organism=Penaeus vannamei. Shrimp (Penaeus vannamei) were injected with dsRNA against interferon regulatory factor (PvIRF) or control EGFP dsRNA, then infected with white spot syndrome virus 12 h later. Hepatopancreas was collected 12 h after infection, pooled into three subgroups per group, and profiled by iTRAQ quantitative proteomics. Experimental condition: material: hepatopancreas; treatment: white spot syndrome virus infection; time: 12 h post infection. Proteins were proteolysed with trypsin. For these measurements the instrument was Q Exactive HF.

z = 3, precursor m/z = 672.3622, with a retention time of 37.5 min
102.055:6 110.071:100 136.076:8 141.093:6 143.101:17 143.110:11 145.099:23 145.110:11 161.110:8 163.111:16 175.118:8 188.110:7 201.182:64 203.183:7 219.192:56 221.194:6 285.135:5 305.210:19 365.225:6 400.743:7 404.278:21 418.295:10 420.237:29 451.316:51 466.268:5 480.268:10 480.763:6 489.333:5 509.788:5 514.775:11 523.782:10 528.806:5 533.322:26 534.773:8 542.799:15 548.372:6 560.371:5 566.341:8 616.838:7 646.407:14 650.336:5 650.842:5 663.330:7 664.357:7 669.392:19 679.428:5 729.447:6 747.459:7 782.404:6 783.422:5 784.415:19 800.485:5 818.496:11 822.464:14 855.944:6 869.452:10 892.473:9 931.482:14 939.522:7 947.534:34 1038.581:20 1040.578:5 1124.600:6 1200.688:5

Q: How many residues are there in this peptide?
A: 12 amino acid residues.

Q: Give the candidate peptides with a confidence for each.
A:
#1 [+304.2054]-DIITAEHFN[+0.9840]SMK[+304.2054] (very high)

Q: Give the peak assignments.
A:
y1	451.316
y3	669.392
y4	784.415
y5	931.482
y6(2+)	534.773
b1	420.237
b2	533.322
b3	646.407
b4	747.459
b5	818.496
b6	947.534
b7(2+)	542.799
b4-H2O	729.447
b5-H2O	800.485
HF internal	285.135
E immonium	102.055
H immonium	110.071
whole tag	305.210